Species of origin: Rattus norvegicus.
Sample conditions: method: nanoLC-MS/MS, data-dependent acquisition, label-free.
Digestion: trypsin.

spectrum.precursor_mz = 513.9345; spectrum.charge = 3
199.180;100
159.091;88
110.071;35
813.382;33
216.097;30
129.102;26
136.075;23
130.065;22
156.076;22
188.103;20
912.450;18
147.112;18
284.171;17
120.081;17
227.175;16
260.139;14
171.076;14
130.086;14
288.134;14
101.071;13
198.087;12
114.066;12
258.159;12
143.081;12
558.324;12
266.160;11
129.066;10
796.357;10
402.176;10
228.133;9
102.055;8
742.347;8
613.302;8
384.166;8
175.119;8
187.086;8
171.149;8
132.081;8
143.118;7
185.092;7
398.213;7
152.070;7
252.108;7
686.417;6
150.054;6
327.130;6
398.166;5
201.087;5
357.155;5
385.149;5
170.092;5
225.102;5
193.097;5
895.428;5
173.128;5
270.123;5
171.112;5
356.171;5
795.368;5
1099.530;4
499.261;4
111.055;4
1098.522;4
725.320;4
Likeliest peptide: LINTWVAENTNHK
Confidence in the match: 99%
PTMs: none
Precursor error: -1.6 ppm
Matched intensity: 68%
Backbone bonds with an ion: 10 of 12
From protein: Plasma protease C1 inhibitor (Serping1, Q6P734)
Species: Rattus norvegicus
Neutral mass: 1538.782 Da
Residues the ladder does not order: N3-T4
Fragment matches: 147.112 y1; 284.171 y2; 398.213 y3; 499.261 y4; 613.302 y5; 742.347 y6; 813.382 y7; 912.450 y8; 1098.522 y9; 227.175 b2; 129.102 y1-H2O; 130.086 y1-NH3; 266.160 y2-H2O; 725.320 y6-NH3; 795.368 y7-H2O; 796.357 y7-NH3; 895.428 y8-NH3; 199.180 a2; 143.118 int. VA-CO; 171.112 int. VA; 188.103 int. NT-CO; 198.087 int. NT-H2O; 201.087 int. AE; 216.097 int. NT; 228.133 int. IN; 252.108 int. NH; 260.139 int. TW-CO; 270.123 int. TW-H2O; 288.134 int. TW; 384.166 int. NTW-H2O; 402.176 int. NTW; 102.055 imm E; 110.071 imm H; 159.091 imm W; 1099.530 y9 isotope